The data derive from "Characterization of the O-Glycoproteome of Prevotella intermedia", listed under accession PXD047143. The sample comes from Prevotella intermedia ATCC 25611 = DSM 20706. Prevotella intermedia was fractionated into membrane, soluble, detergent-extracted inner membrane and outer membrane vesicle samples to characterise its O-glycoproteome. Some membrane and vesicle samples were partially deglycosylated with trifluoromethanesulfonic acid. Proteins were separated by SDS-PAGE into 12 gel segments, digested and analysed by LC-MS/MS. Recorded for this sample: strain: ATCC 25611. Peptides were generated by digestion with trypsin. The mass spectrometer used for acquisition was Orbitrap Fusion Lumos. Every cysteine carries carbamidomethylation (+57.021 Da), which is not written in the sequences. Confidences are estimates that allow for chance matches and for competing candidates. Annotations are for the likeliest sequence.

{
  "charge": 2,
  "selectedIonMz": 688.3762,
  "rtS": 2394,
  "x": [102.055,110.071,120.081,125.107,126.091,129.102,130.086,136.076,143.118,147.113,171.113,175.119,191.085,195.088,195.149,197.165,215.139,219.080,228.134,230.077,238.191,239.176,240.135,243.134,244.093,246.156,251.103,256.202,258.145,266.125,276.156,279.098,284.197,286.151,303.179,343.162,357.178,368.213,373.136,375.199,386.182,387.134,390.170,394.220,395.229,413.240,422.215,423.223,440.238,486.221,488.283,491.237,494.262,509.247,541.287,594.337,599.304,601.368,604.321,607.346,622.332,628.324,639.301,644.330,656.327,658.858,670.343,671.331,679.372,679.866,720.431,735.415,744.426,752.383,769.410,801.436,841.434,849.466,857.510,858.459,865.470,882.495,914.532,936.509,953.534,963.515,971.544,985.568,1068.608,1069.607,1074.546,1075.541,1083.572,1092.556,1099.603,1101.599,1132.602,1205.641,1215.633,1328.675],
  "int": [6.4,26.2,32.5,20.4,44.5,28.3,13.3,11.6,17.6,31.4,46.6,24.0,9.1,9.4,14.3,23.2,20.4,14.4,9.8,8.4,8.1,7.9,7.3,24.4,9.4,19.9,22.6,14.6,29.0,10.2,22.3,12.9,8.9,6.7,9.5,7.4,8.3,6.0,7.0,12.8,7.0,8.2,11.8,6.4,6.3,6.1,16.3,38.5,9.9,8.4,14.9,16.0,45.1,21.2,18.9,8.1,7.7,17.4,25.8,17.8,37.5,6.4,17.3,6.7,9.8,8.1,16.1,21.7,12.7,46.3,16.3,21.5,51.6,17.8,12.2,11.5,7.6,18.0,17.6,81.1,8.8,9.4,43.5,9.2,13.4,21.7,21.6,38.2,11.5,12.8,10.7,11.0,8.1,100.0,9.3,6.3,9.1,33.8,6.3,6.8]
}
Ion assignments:
y1: 147.113
y2: 276.156
y3: 423.223
y4: 494.262
y5: 607.346
y6: 720.431
y7: 849.466
y8: 963.515
y9: 1092.556
y10: 1205.641
b1: 171.113
b2: 284.197
b3: 413.240
b5: 656.327
b6: 769.410
b7: 882.495
b8: 953.534
y1-H2O: 129.102
y1-NH3: 130.086
y2-H2O: 258.145
y9-H2O: 1074.546
y9-NH3: 1075.541
b3-H2O: 395.229
b5-NH3: 639.301
b6-NH3: 752.383
b7-NH3: 865.470
b8-NH3: 936.509
b9-NH3: 1083.572
a1: 143.118
a2: 256.202
precursor-H2O²⁺: 679.372
precursor-NH3²⁺: 679.866
IEN internal: 357.178
ENE internal: 373.136
IENE internal: 486.221
imm(E): 102.055
imm(F): 120.081
Suggested sequence: [Acetyl]-KIENELLAFEK
Chance of being right: 0.90
Calculated monoisotopic mass: 1374.7395 Da
Mass error: -1.2 ppm
Share of listed intensity explained: 42%
Backbone bonds with an ion: 10 of 10
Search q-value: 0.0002
Measured neutral mass: 1374.738 Da
Stretches of unproven order: none